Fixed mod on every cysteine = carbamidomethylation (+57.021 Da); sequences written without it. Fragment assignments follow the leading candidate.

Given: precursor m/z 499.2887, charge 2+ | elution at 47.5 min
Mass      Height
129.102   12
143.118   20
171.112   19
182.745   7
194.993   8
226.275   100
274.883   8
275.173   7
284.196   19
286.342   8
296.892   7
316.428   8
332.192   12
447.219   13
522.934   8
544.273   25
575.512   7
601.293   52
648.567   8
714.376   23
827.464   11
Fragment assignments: 601.293 y7; 544.273 y6; 714.376 y8; 143.118 a2; 171.112 b2; 284.196 b3; 447.219 y5; 332.192 y4; 129.102 y1-H2O; 827.464 y9; 275.173 y3
ID: VAIIGPN(+0.98)GAGK 98%
Modifications: deamidation on N7; Mass error: +2.5 ppm; Stretches of unproven order: V1-A2, A9-K11

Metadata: Organisms in this study: Synechocystis sp. PCC 6803 and Chlamydomonas reinhardtii. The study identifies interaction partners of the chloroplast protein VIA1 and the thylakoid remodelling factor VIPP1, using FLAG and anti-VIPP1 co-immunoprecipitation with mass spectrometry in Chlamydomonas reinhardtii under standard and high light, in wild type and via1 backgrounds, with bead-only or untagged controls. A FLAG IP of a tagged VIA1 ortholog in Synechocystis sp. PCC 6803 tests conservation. Digestion: trypsin. Method used for fragmentation: HCD.